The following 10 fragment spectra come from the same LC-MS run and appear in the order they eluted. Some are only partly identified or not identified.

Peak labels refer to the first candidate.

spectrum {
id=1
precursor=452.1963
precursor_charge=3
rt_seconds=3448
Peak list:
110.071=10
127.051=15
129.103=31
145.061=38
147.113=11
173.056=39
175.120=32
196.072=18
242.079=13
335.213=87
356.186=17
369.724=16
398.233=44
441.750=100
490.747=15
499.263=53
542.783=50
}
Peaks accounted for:
mz,ion
175.120,y(1) +R
335.213,y(6) 2+
490.747,y(9) 2+ +SGS(ph)
173.056,b(2) +DG
369.724,y(7)-H3PO4 2+
398.233,y(8)-H3PO4 2+
441.750,y(9)-H3PO4 2+
499.263,y(10)-H3PO4 2+
542.783,y(11)-H3PO4 2+
242.079,b(3)-H2O
145.061,a(2)
Rank 1: DGSDSGS(ph)PGAIRR, very strong, 99%
Chemical formula: C49H84N19O24P
Mass error: -0.3 ppm
Explained intensity: 83%
Precursor neutral mass: 1353.567 Da

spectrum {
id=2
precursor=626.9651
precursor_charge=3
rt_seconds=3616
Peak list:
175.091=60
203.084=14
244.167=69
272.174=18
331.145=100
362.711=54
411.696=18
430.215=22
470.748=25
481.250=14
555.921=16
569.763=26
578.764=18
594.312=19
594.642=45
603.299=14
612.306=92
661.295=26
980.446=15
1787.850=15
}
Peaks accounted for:
mz,ion
244.167,y(2) +PK
411.696,y(7) 2+
661.295,y(12) 2+
203.084,b(2) +AM
331.145,b(3) +Q
430.215,b(4) +V
362.711,y(7)-H3PO4 2+
470.748,y(9)-H3PO4 2+
612.306,y(12)-H3PO4 2+
175.091,a(2)
594.312,precursor-H3PO4 3+
Rank 1: AMQVKPADTDSRPAS(ph)PK, weak, 60%; else AMQVKPADTDS(ph)RPASPK, very weak, 25%
The peaks do not settle the modification site.
Precursor neutral mass: 1877.873 Da

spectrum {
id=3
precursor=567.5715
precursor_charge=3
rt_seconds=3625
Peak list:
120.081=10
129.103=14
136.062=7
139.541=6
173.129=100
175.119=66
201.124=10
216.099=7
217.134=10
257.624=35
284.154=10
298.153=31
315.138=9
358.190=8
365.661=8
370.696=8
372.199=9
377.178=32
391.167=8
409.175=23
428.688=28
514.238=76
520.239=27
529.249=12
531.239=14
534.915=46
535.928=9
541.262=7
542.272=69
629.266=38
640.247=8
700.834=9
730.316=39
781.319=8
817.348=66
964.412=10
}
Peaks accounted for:
mz,ion
175.119,y(1) +R
377.178,y(3) +SD
514.238,y(4) +H
257.624,y(4) 2+
629.266,y(5) +D
315.138,y(5) 2+
730.316,y(6) +T
365.661,y(6) 2+
817.348,y(7) +S
409.175,y(7) 2+
964.412,y(8) +F
531.239,y(9) 2+ +P
216.099,b(2) +SQ
372.199,b(3) +R
640.247,b(5) +TS(ph)
542.272,b(5)-H3PO4
534.915,precursor-H3PO4 3+
120.081,imm F
Rank 1: SQRTS(ph)PFSTDHSDR, moderate, 80%; else SQRT(ph)SPFSTDHSDR, very weak, 20%
The peaks do not settle the modification site.
Precursor neutral mass: 1699.693 Da

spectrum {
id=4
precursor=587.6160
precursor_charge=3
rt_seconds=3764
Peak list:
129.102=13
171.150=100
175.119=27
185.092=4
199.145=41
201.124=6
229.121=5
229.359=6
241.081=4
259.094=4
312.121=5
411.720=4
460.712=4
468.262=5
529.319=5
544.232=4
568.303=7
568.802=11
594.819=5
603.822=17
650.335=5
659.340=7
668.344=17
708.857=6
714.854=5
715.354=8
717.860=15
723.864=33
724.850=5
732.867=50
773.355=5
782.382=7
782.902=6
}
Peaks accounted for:
mz,ion
175.119,y(1) +R
529.319,y(4) +PTR
460.712,y(7) 2+ +HSS(ph)
199.145,b(2) +VV
411.720,y(7)-H3PO4 2+
468.262,y(8)-H3PO4 2+
568.303,y(10)-H3PO4 2+
603.822,y(11)-H3PO4 2+
668.344,y(12)-H3PO4 2+
732.867,y(13)-H3PO4 2+
782.382,y(14)-H3PO4 2+
171.150,a(2)
201.124,internal-VE-CO
229.121,internal-VE
241.081,internal-EE-H2O
259.094,internal-EE
Rank 1: VVEEAAEIHSS(ph)PTRR, moderate, 80%; else VVEEAAEIHS(ph)SPTRR, very weak, 15%
The peaks do not settle the modification site.
Precursor neutral mass: 1759.826 Da

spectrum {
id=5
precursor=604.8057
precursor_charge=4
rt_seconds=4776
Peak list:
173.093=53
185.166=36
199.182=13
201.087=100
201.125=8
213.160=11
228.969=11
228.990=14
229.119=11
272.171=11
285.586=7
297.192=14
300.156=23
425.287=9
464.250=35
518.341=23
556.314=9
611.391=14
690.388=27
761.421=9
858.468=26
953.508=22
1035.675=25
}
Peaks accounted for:
mz,ion
611.391,y(6)
1035.675,y(10)
518.341,y(10) 2+
201.087,b(2) +AE
300.156,b(3) +V
425.287,y(4)-H2O
953.508,y(18)-H3PO4 2+
173.093,a(2)
185.166,internal-VI-CO
201.125,internal-EV-CO
213.160,internal-VI
229.119,internal-EV
297.192,internal-PAK
Rank 1: AEVIDLS(ph)DDDEVPAKKPAPAKK, weak, 60%; else something else, weak, 40%
Precursor neutral mass: 2415.194 Da

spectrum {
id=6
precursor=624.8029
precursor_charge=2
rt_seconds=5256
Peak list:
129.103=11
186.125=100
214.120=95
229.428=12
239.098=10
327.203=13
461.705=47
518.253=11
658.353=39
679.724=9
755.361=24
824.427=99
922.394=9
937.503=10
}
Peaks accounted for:
mz,ion
658.353,y(6)
922.394,y(8) +PS(ph)
461.705,y(8) 2+
518.253,y(9) 2+ +L
214.120,b(2) +NV
327.203,b(3) +L
824.427,y(8)-H3PO4
937.503,y(9)-H3PO4
186.125,a(2)
Rank 1: NVLPS(ph)PTDVAR, strong, 90%
Chemical formula: C50H86N15O20P
Mass error: +0.1 ppm
Explained intensity: 86%
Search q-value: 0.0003
Precursor neutral mass: 1247.591 Da

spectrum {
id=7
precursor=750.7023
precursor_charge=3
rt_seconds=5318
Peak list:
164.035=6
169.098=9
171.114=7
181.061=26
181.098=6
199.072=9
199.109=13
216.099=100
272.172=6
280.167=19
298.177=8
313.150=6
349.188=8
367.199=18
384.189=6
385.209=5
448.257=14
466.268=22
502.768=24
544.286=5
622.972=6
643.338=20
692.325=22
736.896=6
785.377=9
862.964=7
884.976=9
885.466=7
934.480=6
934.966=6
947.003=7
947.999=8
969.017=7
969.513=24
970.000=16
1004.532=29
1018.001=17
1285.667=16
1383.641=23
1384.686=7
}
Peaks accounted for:
mz,ion
272.172,y(2) +PR
1004.532,y(9)
502.768,y(9) 2+
1383.641,y(12) +PTT(ph)
692.325,y(12) 2+
785.377,y(14) 2+ +SV
1018.001,y(19) 2+
216.099,b(2) +SQ
313.150,b(3) +P
384.189,b(4) +A
544.286,y(10)-H3PO4 2+
1285.667,y(12)-H3PO4
643.338,y(12)-H3PO4 2+
884.976,y(17)-H3PO4 2+
969.017,y(19)-H3PO4 2+
199.072,b(2)-NH3
169.098,internal-PA
171.114,internal-PT-CO
181.098,internal-PT-H2O
199.109,internal-PT
280.167,internal-PTV-H2O
298.177,internal-PTV
367.199,internal-PAPT
385.209,internal-PTVS
466.268,internal-PAPTV
Rank 1: SQPAPTVSVPTT(ph)PSGTSFRPR, strong, 90%
Chemical formula: C94H153N28O34P
Mass error: +0.4 ppm
Explained intensity: 73%
Precursor neutral mass: 2249.085 Da

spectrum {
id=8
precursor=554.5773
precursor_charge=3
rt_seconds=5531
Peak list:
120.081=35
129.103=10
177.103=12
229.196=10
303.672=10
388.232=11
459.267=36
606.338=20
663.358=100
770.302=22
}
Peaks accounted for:
mz,ion
388.232,y(3) +NVR
459.267,y(4) +A
606.338,y(5) +F
303.672,y(5) 2+
663.358,y(6) +G
120.081,imm F
Rank 1: S(ph)TTTENDGIGFANVR, very weak, 35%; else ST(ph)TTENDGIGFANVR, very weak, 20%; else STTT(ph)ENDGIGFANVR, very weak, 15%; else STT(ph)TENDGIGFANVR, very weak, 15%
The peaks do not settle the modification site.
Precursor neutral mass: 1660.710 Da

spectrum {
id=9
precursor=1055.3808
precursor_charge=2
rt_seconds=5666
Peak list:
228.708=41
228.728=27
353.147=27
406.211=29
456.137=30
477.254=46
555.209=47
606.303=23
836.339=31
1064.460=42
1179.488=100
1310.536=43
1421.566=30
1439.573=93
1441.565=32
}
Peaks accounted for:
mz,ion
406.211,y(3) +MQK
477.254,y(4) +A
606.303,y(5) +E
836.339,y(7) +DD
1064.460,y(9) +DL
1179.488,y(10) +D
1310.536,y(11) +M
1439.573,y(12) +E
1421.566,y(12)-H2O
Rank 1: DSSS(ph)DVEMDDLDDEAMQK, very weak, 30%; else DSS(ph)SDVEMDDLDDEAMQK, very weak, 30%; else DS(ph)SSDVEMDDLDDEAMQK, very weak, 25%
The peaks do not settle the modification site.
Precursor neutral mass: 2108.747 Da

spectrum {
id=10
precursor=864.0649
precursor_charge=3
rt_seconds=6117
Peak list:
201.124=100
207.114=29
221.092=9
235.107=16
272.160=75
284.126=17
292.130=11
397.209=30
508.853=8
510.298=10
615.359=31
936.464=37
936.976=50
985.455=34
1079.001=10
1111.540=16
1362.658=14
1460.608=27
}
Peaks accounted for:
mz,ion
615.359,y(5)
1460.608,y(12)
985.455,y(17) 2+
201.124,b(2) +SI
272.160,b(3) +A
936.464,y(17)-H3PO4 2+
207.114,internal-AY-CO
221.092,internal-YG
235.107,internal-AY
284.126,internal-GEP
292.130,internal-AYG
397.209,internal-PDAL
Rank 1: SIAYGEPDALINYSQADS(ph)PSQKR, weak, 50%; else SIAYGEPDALINYS(ph)QADSPSQKR, very weak, 5%; else something else, weak, 45%
The peaks do not settle the modification site.
Precursor neutral mass: 2589.173 Da

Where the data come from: Organism of origin: Caenorhabditis elegans. The study asks how C. elegans encodes a learned salt concentration, and seeks neuronal targets of the kinase PKC-1. Neuron-specific proteins were biotinylated by pan-neuronal TurboID and enriched with streptavidin. Total and phosphopeptide profiles were then compared between pkc-1 loss-of-function mutants and worms expressing gain-of-function pkc-1 pan-neuronally, in triplicate. Young adult worms sonicated in PTS buffer; biotinylated proteins enriched on streptavidin agarose; reduced, alkylated, trypsin digested, detergent removed, C18 desalted. The sample: material: whole animals, neuronal proteins labelled by TurboID; genotype: pan-neuronal pkc-1(A160E) gain of function; pan-neuronal TurboID; time: young adult; extract: streptavidin-enriched proteins, phosphopeptides. Protein digestion was performed with trypsin. Instrument: Q Exactive HF; fragmentation: HCD.